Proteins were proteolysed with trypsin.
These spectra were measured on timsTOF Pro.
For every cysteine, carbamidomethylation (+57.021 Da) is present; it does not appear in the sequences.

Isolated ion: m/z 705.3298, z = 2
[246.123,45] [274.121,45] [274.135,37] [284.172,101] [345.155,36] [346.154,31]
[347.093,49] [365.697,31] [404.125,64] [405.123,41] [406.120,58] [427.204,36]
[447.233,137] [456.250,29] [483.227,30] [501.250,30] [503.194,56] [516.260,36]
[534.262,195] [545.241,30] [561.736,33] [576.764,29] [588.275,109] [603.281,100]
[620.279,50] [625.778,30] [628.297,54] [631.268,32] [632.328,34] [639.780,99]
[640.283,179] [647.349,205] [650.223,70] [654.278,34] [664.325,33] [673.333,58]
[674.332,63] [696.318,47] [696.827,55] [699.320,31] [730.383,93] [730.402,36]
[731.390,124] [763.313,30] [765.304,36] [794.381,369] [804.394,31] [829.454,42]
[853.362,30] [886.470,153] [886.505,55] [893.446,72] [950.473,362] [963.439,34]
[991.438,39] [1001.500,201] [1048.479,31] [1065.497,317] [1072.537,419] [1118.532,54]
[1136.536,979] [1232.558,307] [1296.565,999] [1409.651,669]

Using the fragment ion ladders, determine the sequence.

Precursor (2+) at m/z 705.3298: neutral mass 1408.645 Da.

The y ladder begins at 19.018 (water plus a proton) and is read from the C-terminus:
y2 284.172: +265.154 = possibly H + K
y3 447.233: +163.061 = Y
y4 534.262: +87.029 = S
y5 647.349: +113.087 = L/I
y6 794.381: +147.032 = M(+15.99)
y7 893.446: +99.065 = V
y8 950.473: +57.027 = G
y9 1065.497: +115.024 = D
y10 1136.536: +71.039 = A
y11 1296.565: +160.029 = C(+57.02)
The last y ion falls 113.09 short of MH+, which corresponds to L/I

b fragments, read from the N-terminus, starting with one proton (1.007):
b2 274.121: +273.114 = possibly C(+57.02) + L/I, or S + W
b3 345.155: +71.034 = A
b 763.313: +418.158 = a gap, not read here

What the steps support is LCADGVM(ox)LSY[265.154 Da]; they leave the rest open. Any L could be I.

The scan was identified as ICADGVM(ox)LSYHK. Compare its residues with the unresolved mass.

The gap of 265.154 is HK, calculated 265.154.
Peptide mass: 1408.648 Da (calculated).

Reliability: very high, 99%
Peak identities:
  246.12 a2
  274.12 b2
  284.17 y2
  345.16 b3
  447.23 y3
  516.26 y4-H2O
  534.26 y4
  639.78 y11-H2O++
  647.35 y5
  673.33 prec-CH4SO++
  696.32 prec-H2O++
  730.38 y6-CH4SO
  763.31 b7
  794.38 y6
  829.45 y7-CH4SO
  886.47 y8-CH4SO
  893.45 y7
  950.47 y8
  1001.50 y9-CH4SO
  1048.48 y9-NH3
  1065.50 y9
  1072.54 y10-CH4SO
  1118.53 y10-H2O
  1136.54 y10
  1296.57 y11
  1409.65 prec